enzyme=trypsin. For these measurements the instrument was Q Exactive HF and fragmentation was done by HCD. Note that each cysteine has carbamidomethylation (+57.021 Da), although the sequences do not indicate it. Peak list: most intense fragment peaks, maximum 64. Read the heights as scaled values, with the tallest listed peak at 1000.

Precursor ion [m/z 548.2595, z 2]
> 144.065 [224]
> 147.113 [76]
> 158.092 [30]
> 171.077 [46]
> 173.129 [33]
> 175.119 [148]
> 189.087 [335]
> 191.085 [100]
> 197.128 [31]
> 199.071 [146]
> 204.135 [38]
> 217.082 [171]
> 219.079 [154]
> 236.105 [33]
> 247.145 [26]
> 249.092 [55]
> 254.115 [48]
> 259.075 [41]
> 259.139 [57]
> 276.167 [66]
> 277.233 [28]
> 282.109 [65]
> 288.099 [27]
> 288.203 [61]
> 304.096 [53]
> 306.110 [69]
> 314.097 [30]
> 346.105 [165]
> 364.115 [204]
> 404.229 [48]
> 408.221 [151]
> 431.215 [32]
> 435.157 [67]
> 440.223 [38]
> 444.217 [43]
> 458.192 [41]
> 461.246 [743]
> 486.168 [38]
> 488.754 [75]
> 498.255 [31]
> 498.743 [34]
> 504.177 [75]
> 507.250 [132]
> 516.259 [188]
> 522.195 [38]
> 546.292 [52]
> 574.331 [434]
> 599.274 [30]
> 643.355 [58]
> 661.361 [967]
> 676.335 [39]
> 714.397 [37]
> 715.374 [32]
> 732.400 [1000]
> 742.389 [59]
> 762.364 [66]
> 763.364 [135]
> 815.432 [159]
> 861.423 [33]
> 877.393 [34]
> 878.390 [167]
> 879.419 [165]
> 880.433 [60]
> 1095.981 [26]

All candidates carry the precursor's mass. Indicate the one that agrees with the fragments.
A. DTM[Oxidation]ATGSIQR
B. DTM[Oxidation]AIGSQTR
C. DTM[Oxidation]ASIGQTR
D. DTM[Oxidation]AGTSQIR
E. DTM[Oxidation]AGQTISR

Candidate C.

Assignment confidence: almost certain, 99%
Peaks accounted for: 175.119 is y1 +R, 276.167 is y2 +T, 404.229 is y3 +Q, 461.246 is y4 +G, 574.331 is y5 +I, 661.361 is y6 +S, 732.400 is y7 +A, 440.223 is y8++ +M[Oxidation], 217.082 is b2 +DT, 364.115 is b3 +M[Oxidation], 435.157 is b4 +A, 522.195 is b5 +S, 158.092 is y1-NH3, 259.139 is y2-NH3, 444.217 is y4-NH3, 643.355 is y6-H2O, 714.397 is y7-H2O, 715.374 is y7-NH3, 815.432 is y8-CH4SO, 861.423 is y8-H2O, 408.221 is y8-CH4SO++, 431.215 is y8-H2O++, 199.071 is b2-H2O, 346.105 is b3-H2O, 504.177 is b5-H2O, 189.087 is a2, 516.259 is precursor-CH4SO++, 191.085 is M[Oxidation]A-CO internal, 219.079 is M[Oxidation]A internal, 249.092 is TM[Oxidation] internal, 288.099 is M[Oxidation]AS-H2O internal, 306.110 is M[Oxidation]AS internal